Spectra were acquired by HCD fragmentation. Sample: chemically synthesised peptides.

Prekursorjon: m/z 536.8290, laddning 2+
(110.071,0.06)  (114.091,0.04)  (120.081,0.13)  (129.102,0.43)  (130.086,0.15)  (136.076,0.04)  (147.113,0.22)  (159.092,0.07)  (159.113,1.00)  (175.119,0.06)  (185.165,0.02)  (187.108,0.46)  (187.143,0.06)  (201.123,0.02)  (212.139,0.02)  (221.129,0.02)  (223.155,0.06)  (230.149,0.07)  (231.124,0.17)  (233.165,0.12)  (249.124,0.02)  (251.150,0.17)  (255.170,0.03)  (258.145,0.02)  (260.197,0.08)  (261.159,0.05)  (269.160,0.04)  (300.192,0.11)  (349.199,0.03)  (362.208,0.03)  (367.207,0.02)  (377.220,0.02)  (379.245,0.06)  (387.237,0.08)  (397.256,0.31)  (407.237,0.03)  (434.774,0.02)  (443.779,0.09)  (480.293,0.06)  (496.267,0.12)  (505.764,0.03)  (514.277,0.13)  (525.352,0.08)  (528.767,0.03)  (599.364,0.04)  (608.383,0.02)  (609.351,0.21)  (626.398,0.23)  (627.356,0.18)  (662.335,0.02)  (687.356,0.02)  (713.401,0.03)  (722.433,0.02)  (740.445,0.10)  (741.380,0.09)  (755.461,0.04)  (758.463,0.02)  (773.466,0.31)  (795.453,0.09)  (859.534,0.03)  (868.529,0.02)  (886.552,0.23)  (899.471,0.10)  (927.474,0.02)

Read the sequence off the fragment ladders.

Converting the precursor at m/z 536.8290 (2+) to neutral mass gives 1071.643 Da.

y-ion ladder, read starting at the C-terminus, from H2O plus a proton (19.018):
y1 147.113: +128.095 = K
y2 260.197: +113.084 = L/I
y3 397.256: +137.059 = H
y4 525.352: +128.096 = K
y5 626.398: +101.046 = T
y6 773.466: +147.068 = F
y7 886.552: +113.086 = L/I
The whole peptide (MH+) lies 186.10 above the last y ion, matching a gap (could be W, or S + V, in either order)

The b-ion series, read from the N-terminus, with a start of 1.007 (one proton):
b2 187.108: +186.101 = a gap (could be S + V, in either order)
b3 300.192: +113.084 = L/I

These steps get as far as {186.101}LFTKHLK, leaving the gaps open. I and L are not distinguished.

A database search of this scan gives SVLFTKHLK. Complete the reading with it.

186.101 = SV (calculated 186.100)
Peptide mass: 1071.644 Da (calculated).

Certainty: 0.99
Ion assignments: a2 = 159.113, b2 = 187.108, y1-H2O = 129.102, y3 = 397.256, y6 = 773.466, y7 = 886.552, y5 = 626.398, y1 = 147.113, internal-HL = 251.150, y1-NH3 = 130.086, internal-FTKH = 514.277, F immonium = 120.081, internal-LF-CO = 233.165, b3 = 300.192, y7^2 = 443.779, b7-H2O = 795.453, y2 = 260.197, y4 = 525.352, y6^2 = 387.237, internal-TK = 230.149, internal-HL-CO = 223.155, H immonium = 110.071, y3-H2O = 379.245, internal-TKHL = 480.293, internal-LF = 261.159, y6-H2O = 755.461, internal-TKH-H2O = 349.199, b7^2 = 407.237, internal-LFT = 362.208, internal-FTK = 377.220, y5-H2O = 608.383, internal-FT-CO = 221.129, internal-FT = 249.124, internal-TK-H2O = 212.139, internal-TKH = 367.207, y7-H2O^2 = 434.774